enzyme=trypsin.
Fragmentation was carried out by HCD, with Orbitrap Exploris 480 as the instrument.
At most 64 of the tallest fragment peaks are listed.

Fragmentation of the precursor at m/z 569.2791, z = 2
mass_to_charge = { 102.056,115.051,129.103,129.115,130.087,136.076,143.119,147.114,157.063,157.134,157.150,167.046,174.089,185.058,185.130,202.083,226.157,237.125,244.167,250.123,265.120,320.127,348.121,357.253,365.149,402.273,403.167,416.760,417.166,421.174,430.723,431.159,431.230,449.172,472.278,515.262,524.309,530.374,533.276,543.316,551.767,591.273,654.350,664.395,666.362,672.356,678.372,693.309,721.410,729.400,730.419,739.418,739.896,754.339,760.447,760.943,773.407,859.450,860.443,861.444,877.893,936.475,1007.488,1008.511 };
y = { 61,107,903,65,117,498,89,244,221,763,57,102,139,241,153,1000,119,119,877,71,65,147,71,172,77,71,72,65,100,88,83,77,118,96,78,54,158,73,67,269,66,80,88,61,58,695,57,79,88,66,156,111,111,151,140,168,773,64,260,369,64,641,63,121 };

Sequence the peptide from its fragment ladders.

Precursor (2+) at m/z 569.2791: neutral mass 1136.544 Da.

Reading the y ions from the C-terminus, with water plus a proton (19.018) as the start:
y1 147.114: +128.096 = K
y2 244.167: +97.053 = P
y3 357.253: +113.086 = L/I
y4 472.278: +115.025 = D
y5 543.316: +71.038 = A
y6 672.356: +129.040 = E
y7 773.407: +101.051 = T
y8 936.475: +163.068 = Y
What remains between the final y ion and the whole peptide (MH+)? 201.08 = a gap consistent with N + S

The b series goes from the N-terminus, and its starting value is a proton (1.007):
b2 202.083: +201.076 = a gap consistent with N + S
b3 365.149: +163.066 = Y

So far the sequence reads <gap 201.076>YTEADLPK, with masses in place of the unread parts. L stands for leucine or isoleucine, which have the same mass.

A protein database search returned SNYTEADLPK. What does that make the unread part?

SN accounts for the 201.076 gap (calc. 201.075).
Its calculated mass is 1136.535 Da, and the precursor gives 1136.544.

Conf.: 0.99
Peaks accounted for: 147.114 is y1 | 244.167 is y2 | 357.253 is y3 | 472.278 is y4 | 543.316 is y5 | 672.356 is y6 | 773.407 is y7 | 936.475 is y8 | 202.083 is b2 | 365.149 is b3 | 129.103 is y1-H2O | 130.087 is y1-NH3 | 226.157 is y2-H2O | 654.350 is y6-H2O | 185.058 is b2-NH3 | 348.121 is b3-NH3 | 449.172 is b4-NH3 | 174.089 is a2 | 237.125 is internal YT-CO | 265.120 is internal YT | 417.166 is internal TEAD | 102.056 is Imm-E | 136.076 is Imm-Y